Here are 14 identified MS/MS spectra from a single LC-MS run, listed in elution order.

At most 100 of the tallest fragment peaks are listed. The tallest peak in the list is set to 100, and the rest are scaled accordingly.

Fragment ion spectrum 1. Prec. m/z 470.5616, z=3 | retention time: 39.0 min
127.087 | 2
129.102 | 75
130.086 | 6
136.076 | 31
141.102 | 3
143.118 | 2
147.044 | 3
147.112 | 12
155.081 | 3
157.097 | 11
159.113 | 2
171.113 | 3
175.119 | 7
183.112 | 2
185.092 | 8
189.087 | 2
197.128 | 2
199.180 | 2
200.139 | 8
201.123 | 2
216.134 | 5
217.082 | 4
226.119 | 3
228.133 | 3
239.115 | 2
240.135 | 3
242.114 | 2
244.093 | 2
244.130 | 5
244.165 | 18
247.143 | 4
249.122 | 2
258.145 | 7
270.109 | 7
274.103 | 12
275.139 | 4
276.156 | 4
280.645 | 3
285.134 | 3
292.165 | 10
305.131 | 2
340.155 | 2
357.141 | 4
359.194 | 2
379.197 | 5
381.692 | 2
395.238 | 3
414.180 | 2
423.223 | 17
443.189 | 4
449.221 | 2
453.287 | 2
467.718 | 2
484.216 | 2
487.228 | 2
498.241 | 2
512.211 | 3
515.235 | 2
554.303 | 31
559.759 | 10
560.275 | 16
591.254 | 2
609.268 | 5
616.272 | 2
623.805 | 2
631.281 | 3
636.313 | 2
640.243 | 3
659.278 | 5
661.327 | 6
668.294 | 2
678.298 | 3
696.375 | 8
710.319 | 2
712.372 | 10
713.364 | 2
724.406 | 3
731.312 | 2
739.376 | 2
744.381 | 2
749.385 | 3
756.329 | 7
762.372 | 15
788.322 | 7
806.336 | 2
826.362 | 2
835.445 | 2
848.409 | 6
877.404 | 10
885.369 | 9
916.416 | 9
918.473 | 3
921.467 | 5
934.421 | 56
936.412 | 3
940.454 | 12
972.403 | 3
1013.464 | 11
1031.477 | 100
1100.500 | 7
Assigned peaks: 147.11 y_1, 276.16 y_2, 423.22 y_3, 280.65 y_4^2, 661.33 y_5, 762.37 y_6, 381.69 y_6^2, 877.40 y_7, 934.42 y_8, 467.72 y_8^2, 1031.48 y_9, 559.76 y_10^2, 623.81 y_11^2, 292.17 b_2, 379.20 b_3, 129.10 y_1-H2O, 130.09 y_1-NH3, 258.15 y_2-H2O, 916.42 y_8-H2O, 1013.46 y_9-H2O, 1100.50 y_10-H2O, 275.14 b_2-NH3, 127.09 int. PG-CO, 155.08 int. PG, 157.10 int. SP-CO, 185.09 int. SP, 189.09 int. DT-CO, 216.13 int. KS, 217.08 int. DT, 239.12 int. TH, 242.11 int. SPG, 270.11 int. PGD, 274.10 int. GDT, 285.13 int. HF, 357.14 int. SPGD, 414.18 int. HFE, 487.23 int. TTHF, 136.08 Y immonium
Best candidate: YKSPGDTTHFEK
Reliability: 99%
PTMs: none; Chemical formula: C63H92N16O21; Precursor mass error: +0.5 ppm; Bonds covered: 11 of 11

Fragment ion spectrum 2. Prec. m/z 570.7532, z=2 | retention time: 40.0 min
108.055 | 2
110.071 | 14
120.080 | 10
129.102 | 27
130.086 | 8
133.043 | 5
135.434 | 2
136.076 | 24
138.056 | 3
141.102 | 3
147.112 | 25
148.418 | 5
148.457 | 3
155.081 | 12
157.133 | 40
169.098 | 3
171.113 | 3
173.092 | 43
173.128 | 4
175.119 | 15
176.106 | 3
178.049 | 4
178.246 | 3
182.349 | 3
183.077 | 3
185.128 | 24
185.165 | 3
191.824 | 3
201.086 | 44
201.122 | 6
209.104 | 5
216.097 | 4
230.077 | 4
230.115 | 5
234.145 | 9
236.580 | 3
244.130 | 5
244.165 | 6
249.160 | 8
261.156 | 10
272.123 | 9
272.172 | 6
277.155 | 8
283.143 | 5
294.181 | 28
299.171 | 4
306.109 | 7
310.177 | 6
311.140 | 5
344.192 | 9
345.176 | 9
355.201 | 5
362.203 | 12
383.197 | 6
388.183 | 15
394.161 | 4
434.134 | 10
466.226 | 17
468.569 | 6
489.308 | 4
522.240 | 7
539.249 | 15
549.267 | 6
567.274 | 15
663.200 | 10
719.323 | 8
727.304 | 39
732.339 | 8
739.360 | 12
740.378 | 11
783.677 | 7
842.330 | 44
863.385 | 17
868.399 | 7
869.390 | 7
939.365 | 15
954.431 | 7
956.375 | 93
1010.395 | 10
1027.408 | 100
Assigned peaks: 147.11 y_1, 294.18 y_2, 466.23 y_4, 567.27 y_5, 727.30 y_6, 842.33 y_7, 956.38 y_8, 1027.41 y_9, 185.13 b_2, 299.17 b_3, 129.10 y_1-H2O, 130.09 y_1-NH3, 277.16 y_2-NH3, 549.27 y_5-H2O, 1010.40 y_9-NH3, 157.13 a_2, 230.08 int. ND, 434.13 int. DC[Carbamidomethyl]TG, 120.08 F immonium, 133.04 C(cam) immonium
Best candidate: IANDC[Carbamidomethyl]TGDFK
Reliability: 99%
PTMs: carbamidomethylation on C5; Chemical formula: C47H73N13O18S; Precursor mass error: +0.1 ppm; Bonds covered: 8 of 9

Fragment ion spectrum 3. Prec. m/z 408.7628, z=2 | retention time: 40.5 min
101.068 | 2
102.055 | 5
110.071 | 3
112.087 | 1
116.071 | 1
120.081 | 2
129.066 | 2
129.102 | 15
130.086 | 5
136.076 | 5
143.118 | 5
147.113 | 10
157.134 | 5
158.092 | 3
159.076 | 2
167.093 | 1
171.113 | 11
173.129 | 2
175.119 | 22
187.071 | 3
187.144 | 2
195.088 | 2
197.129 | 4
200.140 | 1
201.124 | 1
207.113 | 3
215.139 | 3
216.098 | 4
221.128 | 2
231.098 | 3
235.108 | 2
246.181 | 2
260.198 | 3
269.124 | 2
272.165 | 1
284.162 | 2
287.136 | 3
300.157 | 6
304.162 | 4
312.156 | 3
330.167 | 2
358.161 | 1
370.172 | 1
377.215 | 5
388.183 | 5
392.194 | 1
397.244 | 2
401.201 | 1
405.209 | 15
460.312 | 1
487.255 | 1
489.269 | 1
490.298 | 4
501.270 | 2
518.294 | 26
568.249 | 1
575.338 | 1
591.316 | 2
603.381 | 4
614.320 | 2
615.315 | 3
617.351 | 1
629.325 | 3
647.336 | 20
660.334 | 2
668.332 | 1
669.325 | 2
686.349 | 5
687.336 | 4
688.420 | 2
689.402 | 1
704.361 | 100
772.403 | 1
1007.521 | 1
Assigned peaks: 147.11 y_1, 246.18 y_2, 460.31 y_4, 575.34 y_5, 688.42 y_6, 129.10 y_1-H2O, 130.09 y_1-NH3
Best candidate: KLDTIVK
Reliability: 90%
PTMs: none; Chemical formula: C37H69N9O11; Precursor mass error: -0.7 ppm; Bonds covered: 5 of 6

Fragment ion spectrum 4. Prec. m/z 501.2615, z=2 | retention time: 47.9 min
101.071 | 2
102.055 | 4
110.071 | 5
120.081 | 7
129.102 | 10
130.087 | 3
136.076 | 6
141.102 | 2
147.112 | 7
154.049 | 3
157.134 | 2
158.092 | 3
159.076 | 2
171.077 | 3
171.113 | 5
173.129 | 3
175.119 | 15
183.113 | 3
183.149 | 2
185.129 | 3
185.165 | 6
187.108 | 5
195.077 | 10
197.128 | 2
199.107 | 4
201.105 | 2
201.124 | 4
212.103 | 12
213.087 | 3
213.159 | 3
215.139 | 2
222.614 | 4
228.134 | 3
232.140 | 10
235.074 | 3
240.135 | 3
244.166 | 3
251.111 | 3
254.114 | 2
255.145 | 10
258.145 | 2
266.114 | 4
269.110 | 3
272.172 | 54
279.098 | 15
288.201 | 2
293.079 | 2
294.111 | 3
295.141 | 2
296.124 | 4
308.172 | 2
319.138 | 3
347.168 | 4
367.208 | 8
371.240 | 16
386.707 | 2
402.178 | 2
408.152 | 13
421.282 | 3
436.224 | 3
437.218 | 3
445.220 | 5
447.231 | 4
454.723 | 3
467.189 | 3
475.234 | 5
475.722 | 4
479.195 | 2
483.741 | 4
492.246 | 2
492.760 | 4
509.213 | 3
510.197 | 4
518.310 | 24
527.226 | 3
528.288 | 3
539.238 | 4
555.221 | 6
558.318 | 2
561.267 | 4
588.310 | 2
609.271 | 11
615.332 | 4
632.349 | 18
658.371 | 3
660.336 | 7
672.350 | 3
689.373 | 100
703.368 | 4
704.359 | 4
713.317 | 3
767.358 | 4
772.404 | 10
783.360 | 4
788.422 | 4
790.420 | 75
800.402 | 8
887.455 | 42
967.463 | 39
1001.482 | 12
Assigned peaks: 175.12 y_1, 272.17 y_2, 371.24 y_3, 518.31 y_4, 632.35 y_5, 689.37 y_6, 790.42 y_7, 212.10 b_2, 158.09 y_1-NH3, 255.15 y_2-NH3, 672.35 y_6-NH3, 772.40 y_7-H2O, 386.71 y_7-H2O^2, 195.08 b_2-NH3, 295.14 b_3-H2O, 296.12 b_3-NH3, 467.19 b_5-NH3, 159.08 int. TG, 171.11 int. PT-CO, 197.13 int. VP, 199.11 int. PT, 319.14 int. GNF, 120.08 F immonium
Best candidate: NPTGNFVPR
Reliability: 99%
PTMs: none; Chemical formula: C44H68N14O13; Precursor mass error: -0.6 ppm; Bonds covered: 7 of 8

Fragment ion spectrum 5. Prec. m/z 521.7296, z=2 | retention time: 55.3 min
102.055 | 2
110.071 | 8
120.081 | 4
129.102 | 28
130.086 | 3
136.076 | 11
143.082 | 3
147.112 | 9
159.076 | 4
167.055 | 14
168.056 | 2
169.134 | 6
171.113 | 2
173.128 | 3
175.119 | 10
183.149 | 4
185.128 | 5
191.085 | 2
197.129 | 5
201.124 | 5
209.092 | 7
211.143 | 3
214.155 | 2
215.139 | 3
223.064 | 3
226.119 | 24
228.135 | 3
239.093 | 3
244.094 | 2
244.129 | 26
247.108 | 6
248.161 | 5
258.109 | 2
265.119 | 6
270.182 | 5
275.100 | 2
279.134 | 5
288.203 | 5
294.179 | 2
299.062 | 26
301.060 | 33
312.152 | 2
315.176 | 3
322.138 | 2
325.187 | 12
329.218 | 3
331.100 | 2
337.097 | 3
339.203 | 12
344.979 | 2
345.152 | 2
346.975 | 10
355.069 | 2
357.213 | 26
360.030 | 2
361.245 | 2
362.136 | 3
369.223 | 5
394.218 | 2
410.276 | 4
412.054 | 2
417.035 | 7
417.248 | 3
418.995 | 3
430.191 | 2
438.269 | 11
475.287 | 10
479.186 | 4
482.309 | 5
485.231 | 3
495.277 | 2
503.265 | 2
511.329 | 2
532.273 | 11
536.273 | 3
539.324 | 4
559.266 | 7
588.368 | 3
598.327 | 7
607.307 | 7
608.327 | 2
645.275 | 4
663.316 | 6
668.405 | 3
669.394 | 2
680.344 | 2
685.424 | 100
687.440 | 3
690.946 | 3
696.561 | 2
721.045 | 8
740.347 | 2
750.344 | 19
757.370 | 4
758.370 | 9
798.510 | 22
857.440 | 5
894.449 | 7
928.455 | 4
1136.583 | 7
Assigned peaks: 175.12 y_1, 288.20 y_2, 417.25 y_3, 532.27 y_4, 663.32 y_5, 750.34 y_6, 275.10 b_2-H2O, 362.14 b_3-H2O, 102.06 a_1, 265.12 a_2, 136.08 Y immonium
Best candidate: EYSMDEIR
Reliability: 90%
PTMs: none; Chemical formula: C43H67N11O17S; Precursor mass error: +0.9 ppm; Bonds covered: 6 of 7
Probably mixed in: DKIPINLTK [z=2] - 147.11 y_1, 244.13 b_2, 248.16 y_2, 357.21 b_3, 361.25 y_3, 475.29 y_4, 588.37 y_5, 685.42 y_6, 798.51 y_7

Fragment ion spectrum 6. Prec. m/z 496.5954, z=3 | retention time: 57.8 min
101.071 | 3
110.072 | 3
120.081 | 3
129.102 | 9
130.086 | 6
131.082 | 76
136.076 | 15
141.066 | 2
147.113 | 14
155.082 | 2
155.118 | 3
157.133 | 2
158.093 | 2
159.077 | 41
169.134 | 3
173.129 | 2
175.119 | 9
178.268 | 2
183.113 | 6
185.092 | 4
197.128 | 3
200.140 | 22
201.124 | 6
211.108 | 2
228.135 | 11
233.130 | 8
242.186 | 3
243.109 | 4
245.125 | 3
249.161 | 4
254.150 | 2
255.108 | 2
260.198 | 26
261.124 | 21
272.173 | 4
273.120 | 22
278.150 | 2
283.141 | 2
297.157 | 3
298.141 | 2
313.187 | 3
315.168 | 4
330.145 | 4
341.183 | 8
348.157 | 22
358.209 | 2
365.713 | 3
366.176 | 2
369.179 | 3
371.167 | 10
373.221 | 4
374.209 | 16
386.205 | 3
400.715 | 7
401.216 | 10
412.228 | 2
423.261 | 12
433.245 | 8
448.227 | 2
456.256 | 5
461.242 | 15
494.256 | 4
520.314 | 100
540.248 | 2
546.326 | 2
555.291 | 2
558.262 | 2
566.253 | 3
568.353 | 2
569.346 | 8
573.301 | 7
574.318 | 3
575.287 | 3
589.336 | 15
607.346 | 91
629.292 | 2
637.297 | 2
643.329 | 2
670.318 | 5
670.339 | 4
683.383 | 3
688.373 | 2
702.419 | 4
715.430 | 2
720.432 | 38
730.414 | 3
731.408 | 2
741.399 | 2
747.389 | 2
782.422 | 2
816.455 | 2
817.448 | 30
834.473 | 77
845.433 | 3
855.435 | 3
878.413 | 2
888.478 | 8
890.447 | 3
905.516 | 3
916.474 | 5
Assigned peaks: 175.12 y_1, 272.17 y_2, 747.39 y_6, 242.19 b_2, 373.22 b_3, 573.30 b_5, 741.40 b_7, 855.44 b_8, 158.09 y_1-NH3, 456.26 y_4-CH4SO, 683.38 y_6-CH4SO, 400.72 y_7-H2O^2, 555.29 b_5-H2O, 278.15 b_5-H2O^2
Best candidate: KLMEAPANIM[Oxidation]TPR
Reliability: 90%
PTMs: oxidation on M10; Chemical formula: C63H110N18O19S2; Precursor mass error: +0.5 ppm; Bonds covered: 7 of 12

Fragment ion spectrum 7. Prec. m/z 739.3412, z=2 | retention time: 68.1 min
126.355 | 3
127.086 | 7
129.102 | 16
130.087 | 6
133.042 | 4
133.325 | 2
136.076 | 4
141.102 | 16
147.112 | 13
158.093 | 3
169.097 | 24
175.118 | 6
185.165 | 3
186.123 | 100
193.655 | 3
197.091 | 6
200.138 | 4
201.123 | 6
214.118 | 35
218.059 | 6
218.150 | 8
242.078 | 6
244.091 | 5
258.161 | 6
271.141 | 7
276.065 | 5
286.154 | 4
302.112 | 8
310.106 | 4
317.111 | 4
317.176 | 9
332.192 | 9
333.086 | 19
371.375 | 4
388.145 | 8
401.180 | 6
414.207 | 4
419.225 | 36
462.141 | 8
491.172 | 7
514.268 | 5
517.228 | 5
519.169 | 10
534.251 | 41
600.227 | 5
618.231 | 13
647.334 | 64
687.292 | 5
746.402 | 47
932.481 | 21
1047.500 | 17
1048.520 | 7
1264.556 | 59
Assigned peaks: 147.11 y_1, 218.15 y_2, 332.19 y_3, 419.23 y_4, 534.25 y_5, 647.33 y_6, 746.40 y_7, 932.48 y_8, 1047.50 y_9, 1264.56 y_11, 214.12 b_2, 271.14 b_3, 129.10 y_1-H2O, 130.09 y_1-NH3, 200.14 y_2-H2O, 201.12 y_2-NH3, 517.23 y_5-NH3, 197.09 b_2-NH3, 186.12 a_2, 218.06 int. GC[Carbamidomethyl], 258.16 int. WV-CO, 276.07 int. C[Carbamidomethyl]D, 286.15 int. WV, 302.11 int. DW, 317.11 int. DSN, 333.09 int. GC[Carbamidomethyl]D, 388.15 int. DSNA, 401.18 int. DWV, 462.14 int. C[Carbamidomethyl]DW, 514.27 int. DWVI, 133.04 C(cam) immonium
Best candidate: NVGC[Carbamidomethyl]DWVIDSNAK
Reliability: 99%
PTMs: carbamidomethylation on C4; Chemical formula: C62H96N18O22S; Precursor mass error: +0.8 ppm; Bonds covered: 11 of 12

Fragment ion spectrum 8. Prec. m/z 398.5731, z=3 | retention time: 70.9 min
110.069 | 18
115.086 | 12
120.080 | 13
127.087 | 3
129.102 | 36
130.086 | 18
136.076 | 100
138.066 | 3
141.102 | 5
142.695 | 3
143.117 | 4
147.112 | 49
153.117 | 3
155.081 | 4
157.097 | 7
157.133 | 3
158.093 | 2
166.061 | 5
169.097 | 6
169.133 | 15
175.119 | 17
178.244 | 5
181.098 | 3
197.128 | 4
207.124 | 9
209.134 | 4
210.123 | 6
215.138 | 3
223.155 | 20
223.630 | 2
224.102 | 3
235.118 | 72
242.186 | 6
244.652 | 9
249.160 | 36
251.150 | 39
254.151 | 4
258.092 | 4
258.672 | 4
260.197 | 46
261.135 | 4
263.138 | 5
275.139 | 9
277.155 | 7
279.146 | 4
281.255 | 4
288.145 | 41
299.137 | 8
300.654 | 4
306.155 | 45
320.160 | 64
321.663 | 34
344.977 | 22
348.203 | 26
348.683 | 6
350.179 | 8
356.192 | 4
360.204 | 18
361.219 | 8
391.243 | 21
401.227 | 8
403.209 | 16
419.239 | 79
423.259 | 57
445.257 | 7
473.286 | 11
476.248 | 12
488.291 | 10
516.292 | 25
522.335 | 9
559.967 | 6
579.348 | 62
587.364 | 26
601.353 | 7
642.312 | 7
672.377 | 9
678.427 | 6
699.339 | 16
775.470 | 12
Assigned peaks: 147.11 y_1, 260.20 y_2, 423.26 y_3, 579.35 y_5, 775.47 y_7, 169.10 b_2, 306.16 b_3, 419.24 b_4, 210.12 b_4^2, 516.29 b_5, 672.38 b_7, 129.10 y_1-H2O, 130.09 y_1-NH3, 242.19 y_2-H2O, 288.15 b_3-H2O, 401.23 b_4-H2O, 141.10 a_2, 391.24 a_4, 157.10 int. VG, 169.13 int. PV-CO, 197.13 int. PV, 207.12 int. PH-CO, 223.16 int. HL-CO, 235.12 int. PH, 249.16 int. YI-CO, 251.15 int. HL, 254.15 int. PVG, 263.14 int. VY, 277.16 int. YI, 320.16 int. GVY, 348.20 int. PHL, 445.26 int. PHLP, 110.07 H immonium, 136.08 Y immonium
Best candidate: APHLPVGVYIK
Reliability: 99%
PTMs: none; Chemical formula: C58H92N14O13; Precursor mass error: +0.5 ppm; Bonds covered: 9 of 10

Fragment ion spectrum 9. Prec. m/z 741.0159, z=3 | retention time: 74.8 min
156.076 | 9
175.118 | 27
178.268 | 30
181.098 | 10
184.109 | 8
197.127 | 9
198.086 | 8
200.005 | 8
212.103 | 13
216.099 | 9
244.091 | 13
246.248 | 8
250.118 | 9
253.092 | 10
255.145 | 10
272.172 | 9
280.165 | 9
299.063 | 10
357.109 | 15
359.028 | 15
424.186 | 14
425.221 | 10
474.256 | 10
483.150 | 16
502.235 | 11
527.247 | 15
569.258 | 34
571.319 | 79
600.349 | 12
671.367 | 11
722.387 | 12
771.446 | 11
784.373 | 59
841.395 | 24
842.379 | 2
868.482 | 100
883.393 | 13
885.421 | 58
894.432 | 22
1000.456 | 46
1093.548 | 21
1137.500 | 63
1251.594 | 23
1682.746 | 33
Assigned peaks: 175.12 y_1, 784.37 y_5, 885.42 y_6, 1000.46 y_7, 1137.50 y_8, 569.26 y_8^2, 841.40 y_13^2, 212.10 b_2, 184.11 a_2, 424.19 int. PYY
Best candidate: NPNTLNDTTIHDTPYYWR
Reliability: 90%
PTMs: none; Chemical formula: C99H141N27O32; Precursor mass error: +1.0 ppm; Bonds covered: 7 of 17

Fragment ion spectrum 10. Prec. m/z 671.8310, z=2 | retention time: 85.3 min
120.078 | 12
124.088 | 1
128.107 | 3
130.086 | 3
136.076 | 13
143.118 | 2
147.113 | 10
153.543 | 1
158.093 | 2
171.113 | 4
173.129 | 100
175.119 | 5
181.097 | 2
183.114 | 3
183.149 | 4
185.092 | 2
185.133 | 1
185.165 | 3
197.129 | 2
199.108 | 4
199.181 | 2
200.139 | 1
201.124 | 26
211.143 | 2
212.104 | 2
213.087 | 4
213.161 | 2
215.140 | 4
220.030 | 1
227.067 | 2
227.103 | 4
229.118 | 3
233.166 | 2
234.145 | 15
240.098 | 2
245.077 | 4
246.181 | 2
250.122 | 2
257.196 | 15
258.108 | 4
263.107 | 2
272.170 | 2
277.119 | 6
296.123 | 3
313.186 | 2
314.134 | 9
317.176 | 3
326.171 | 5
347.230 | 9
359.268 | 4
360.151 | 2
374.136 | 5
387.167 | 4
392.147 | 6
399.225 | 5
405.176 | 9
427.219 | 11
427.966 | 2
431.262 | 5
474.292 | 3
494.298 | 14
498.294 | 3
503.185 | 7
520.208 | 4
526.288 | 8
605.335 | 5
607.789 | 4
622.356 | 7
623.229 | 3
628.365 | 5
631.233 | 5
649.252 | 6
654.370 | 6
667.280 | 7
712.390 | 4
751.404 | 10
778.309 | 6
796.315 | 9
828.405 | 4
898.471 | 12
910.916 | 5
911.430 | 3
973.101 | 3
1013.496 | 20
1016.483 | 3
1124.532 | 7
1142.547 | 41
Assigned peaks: 147.11 y_1, 234.15 y_2, 347.23 y_3, 494.30 y_4, 622.36 y_5, 751.40 y_6, 898.47 y_7, 1013.50 y_8, 1142.55 y_9, 201.12 b_2, 130.09 y_1-NH3, 605.34 y_5-NH3, 1124.53 y_9-H2O, 183.11 b_2-H2O, 173.13 a_2, 227.07 int. ED-H2O, 229.12 int. VE, 240.10 int. EQ-H2O, 245.08 int. ED, 258.11 int. EQ, 277.12 int. FE, 374.14 int. EDF-H2O, 387.17 int. FEQ-H2O, 392.15 int. EDF, 405.18 int. FEQ, 520.21 int. DFEQ
Best candidate: TVEDFEQFISK
Reliability: 99%
PTMs: none; Chemical formula: C61H91N13O21; Precursor mass error: +1.6 ppm; Bonds covered: 9 of 10

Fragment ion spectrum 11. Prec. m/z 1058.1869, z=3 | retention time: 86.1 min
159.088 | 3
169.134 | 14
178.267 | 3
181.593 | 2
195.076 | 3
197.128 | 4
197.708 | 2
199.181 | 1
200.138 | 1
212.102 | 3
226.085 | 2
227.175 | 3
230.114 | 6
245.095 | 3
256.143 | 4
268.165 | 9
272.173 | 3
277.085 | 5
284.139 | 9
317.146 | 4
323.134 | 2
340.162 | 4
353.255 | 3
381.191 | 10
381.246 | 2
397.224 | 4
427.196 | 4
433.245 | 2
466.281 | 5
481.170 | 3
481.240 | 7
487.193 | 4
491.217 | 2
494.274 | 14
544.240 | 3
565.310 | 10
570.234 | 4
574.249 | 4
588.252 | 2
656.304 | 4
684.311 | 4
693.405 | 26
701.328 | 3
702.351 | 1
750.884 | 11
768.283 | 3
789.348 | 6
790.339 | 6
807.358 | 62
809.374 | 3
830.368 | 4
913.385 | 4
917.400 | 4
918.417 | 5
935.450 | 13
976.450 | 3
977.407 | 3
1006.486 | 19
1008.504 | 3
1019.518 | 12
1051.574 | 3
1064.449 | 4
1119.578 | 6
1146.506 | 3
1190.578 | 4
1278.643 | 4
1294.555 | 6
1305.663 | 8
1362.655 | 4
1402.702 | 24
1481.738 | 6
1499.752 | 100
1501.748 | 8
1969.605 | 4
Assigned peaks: 481.24 y_4, 807.36 y_7, 935.45 y_8, 1006.49 y_9, 1119.58 y_10, 1305.66 y_11, 1402.70 y_12, 1499.75 y_13, 230.11 b_2, 317.15 b_3, 656.30 b_6, 1146.51 b_10, 789.35 y_7-H2O, 790.34 y_7-NH3, 918.42 y_8-NH3, 1481.74 y_13-H2O, 212.10 b_2-H2O, 169.13 int. PV-CO, 197.13 int. PV, 200.14 int. AK, 245.10 int. M[Oxidation]P, 256.14 int. PW-CO, 268.17 int. PVA, 277.09 int. EM[Oxidation], 284.14 int. PW, 340.16 int. PNQ, 381.19 int. PPW, 381.25 int. PVAI, 397.22 int. PWI, 427.20 int. QSPN, 487.19 int. PNQM[Oxidation], 491.22 int. M[Oxidation]TIE, 494.27 int. IPPW, 565.31 int. PPWIA, 693.41 int. PPWIAK, 701.33 int. PNQM[Oxidation]TI
Best candidate: TQSPNQM[Oxidation]TIEM[Oxidation]PVAIPPWIAKPNDGNYK
Reliability: 90%
PTMs: oxidation on M7 and oxidation on M11; Chemical formula: C140H218N36O44S2; Precursor mass error: +0.6 ppm; Bonds covered: 12 of 27

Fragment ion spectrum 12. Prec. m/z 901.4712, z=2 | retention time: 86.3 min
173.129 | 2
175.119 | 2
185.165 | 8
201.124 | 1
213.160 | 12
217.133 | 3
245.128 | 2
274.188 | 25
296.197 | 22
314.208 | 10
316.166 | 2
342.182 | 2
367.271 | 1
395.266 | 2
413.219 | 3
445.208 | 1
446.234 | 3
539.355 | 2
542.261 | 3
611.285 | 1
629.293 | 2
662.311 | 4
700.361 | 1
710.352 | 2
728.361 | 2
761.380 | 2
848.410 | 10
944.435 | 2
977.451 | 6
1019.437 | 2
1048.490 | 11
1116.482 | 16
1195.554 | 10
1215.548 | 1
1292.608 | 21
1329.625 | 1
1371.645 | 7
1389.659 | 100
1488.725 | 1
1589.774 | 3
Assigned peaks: 175.12 y_1, 274.19 y_2, 446.23 y_4, 662.31 y_6, 761.38 y_7, 848.41 y_8, 977.45 y_9, 1048.49 y_10, 1195.55 y_11, 1292.61 y_12, 1389.66 y_13, 1488.73 y_14, 1589.77 y_15, 213.16 b_2, 314.21 b_3, 1371.65 y_13-H2O, 296.20 b_3-H2O, 395.27 b_4-H2O, 185.17 a_2, 173.13 int. VT-CO, 201.12 int. VT, 217.13 int. PF-CO, 245.13 int. PF, 316.17 int. PFA, 342.18 int. PPF, 413.22 int. PPFA, 445.21 int. PFAE, 542.26 int. PPFAE, 629.29 int. PPFAES
Best candidate: IVTVPPFAESVSEGDVR
Reliability: 99%
PTMs: none; Chemical formula: C80H128N20O27; Precursor mass error: +1.1 ppm; Bonds covered: 13 of 16

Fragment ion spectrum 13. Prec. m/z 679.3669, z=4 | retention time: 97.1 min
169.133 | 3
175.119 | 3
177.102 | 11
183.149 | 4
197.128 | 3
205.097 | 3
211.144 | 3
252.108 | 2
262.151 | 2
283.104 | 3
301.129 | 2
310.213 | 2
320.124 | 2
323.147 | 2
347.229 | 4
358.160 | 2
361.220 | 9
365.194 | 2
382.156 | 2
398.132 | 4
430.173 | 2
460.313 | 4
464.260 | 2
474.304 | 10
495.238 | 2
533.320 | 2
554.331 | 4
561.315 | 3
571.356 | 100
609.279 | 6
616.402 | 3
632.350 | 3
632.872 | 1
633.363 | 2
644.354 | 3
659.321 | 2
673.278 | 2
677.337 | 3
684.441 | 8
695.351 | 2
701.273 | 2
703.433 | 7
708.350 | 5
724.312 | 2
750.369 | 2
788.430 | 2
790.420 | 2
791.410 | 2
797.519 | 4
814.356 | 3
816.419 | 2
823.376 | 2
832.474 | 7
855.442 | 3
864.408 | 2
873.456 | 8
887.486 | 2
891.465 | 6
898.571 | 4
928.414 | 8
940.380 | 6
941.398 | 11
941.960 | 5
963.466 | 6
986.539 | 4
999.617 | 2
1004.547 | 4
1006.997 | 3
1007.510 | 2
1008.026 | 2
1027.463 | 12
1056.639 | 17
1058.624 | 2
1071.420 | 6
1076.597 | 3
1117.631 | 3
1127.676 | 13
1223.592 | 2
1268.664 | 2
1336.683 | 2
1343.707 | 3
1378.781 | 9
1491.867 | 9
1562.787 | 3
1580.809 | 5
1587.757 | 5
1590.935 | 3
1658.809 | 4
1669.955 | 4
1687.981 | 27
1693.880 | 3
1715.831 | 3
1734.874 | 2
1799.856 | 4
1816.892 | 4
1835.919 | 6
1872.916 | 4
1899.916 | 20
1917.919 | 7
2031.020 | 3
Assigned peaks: 175.12 y_1, 262.15 y_2, 361.22 y_3, 474.30 y_4, 571.36 y_5, 684.44 y_6, 797.52 y_7, 898.57 y_8, 999.62 y_9, 1056.64 y_10, 1127.68 y_11, 632.87 y_12^2, 1378.78 y_14, 1491.87 y_15, 1590.94 y_16, 1687.98 y_17, 205.10 b_2, 320.12 b_3, 701.27 b_6, 814.36 b_7, 1027.46 b_9, 1223.59 b_11, 1336.68 b_12, 1658.81 b_16, 1715.83 b_17, 1816.89 b_18, 1917.92 b_19, 2031.02 b_20, 554.33 y_5-NH3, 963.47 b_9-CH4SO, 1799.86 b_18-NH3, 1899.92 b_19-H2O, 1007.00 b_20-H2O^2, 177.10 a_2, 673.28 a_6, 169.13 int. VP-CO, 183.15 int. IP-CO, 197.13 int. VP, 211.14 int. IP, 252.11 int. GGH, 310.21 int. PVI, 323.15 int. GGHA, 365.19 int. HIN, 382.16 int. PM[Oxidation]H, 464.26 int. HINV, 495.24 int. PM[Oxidation]HI, 561.32 int. PVIGGH, 609.28 int. PM[Oxidation]HIN, 708.35 int. PM[Oxidation]HINV
Best candidate: GFDPM[Oxidation]HINVPVIGGHAGTTIIPLVSR
Reliability: 99%
PTMs: oxidation on M5; Chemical formula: C122H196N34O34S; Precursor mass error: +0.4 ppm; Bonds covered: 20 of 25

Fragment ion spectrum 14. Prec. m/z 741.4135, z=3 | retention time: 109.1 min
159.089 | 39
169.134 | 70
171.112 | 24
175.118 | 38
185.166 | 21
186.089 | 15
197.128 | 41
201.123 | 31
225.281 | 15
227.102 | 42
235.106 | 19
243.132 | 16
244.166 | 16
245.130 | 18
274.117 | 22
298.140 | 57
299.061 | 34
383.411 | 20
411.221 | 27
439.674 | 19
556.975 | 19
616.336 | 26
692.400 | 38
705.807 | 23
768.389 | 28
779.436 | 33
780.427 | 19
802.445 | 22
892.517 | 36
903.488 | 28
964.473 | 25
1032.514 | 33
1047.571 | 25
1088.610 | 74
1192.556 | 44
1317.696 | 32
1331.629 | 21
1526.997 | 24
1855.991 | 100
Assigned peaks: 197.13 y_3^2, 692.40 y_6, 1088.61 y_9, 1855.99 y_16, 171.11 b_2, 616.34 b_12^2, 298.14 int. PEA, 411.22 int. PEAL
Best candidate: AVPVPEALKNDPWLLADFVK
Reliability: 90%
PTMs: none; Chemical formula: C106H164N24O28; Precursor mass error: +1.8 ppm; Bonds covered: 6 of 19

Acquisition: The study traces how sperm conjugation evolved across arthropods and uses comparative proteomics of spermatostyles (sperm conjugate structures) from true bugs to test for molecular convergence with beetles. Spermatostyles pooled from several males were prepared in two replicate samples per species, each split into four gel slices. Conditions of this sample: organism: Cuerna striata; material: spermatostyles (pooled from several males); extract: SDS-PAGE gel slice, in-gel tryptic digest; fraction: gel slice 3. The peptides come from proteins digested with trypsin. MS instrument: Orbitrap Fusion Lumos.